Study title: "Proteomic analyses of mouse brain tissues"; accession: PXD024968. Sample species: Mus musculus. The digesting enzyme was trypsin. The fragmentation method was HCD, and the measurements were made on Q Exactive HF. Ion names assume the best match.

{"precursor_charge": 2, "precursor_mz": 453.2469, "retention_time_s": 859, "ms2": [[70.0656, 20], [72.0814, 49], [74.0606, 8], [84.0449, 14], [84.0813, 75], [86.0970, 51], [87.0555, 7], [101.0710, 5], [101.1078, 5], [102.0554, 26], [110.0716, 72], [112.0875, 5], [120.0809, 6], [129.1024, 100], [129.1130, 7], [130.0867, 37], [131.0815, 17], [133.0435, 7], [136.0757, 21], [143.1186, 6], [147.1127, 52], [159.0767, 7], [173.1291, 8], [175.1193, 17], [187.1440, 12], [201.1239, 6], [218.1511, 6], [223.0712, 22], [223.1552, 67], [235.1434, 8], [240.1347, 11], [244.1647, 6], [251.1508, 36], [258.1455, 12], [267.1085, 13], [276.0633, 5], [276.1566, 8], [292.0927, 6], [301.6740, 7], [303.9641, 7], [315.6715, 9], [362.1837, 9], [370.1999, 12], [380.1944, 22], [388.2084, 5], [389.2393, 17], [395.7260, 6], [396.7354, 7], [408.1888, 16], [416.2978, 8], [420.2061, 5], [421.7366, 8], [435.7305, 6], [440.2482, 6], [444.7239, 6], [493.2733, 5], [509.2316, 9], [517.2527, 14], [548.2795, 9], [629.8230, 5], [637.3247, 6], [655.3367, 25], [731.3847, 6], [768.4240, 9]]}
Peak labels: y1-H2O = 129.1024; imm K-NH3 = 84.0813; imm H = 110.0716; a2 = 223.1552; y1 = 147.1127; imm L/I = 86.0970; y1-NH3 = 130.0867; b2 = 251.1508; imm E = 102.0554; y5 = 655.3367; b6^2 = 380.1944; y3 = 389.2393; b4 = 517.2527; imm E-H2O = 84.0449; internal-HE = 267.1085; y2-H2O = 258.1455; b3-H2O = 370.1999; y6 = 768.4240; internal-HELE = 509.2316; b5^2 = 315.6715; y2 = 276.1566; y5-H2O = 637.3247; internal-IHEL = 493.2733; b3 = 388.2084; imm K = 101.1078
Top hit: HIHELEK
Match probability: 99%
Mods: none | Chemical formula: C40H64N12O12 | Explained intensity: 65% | Backbone bonds with an ion: 6 of 6 | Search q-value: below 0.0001 | Order not shown by the fragments: none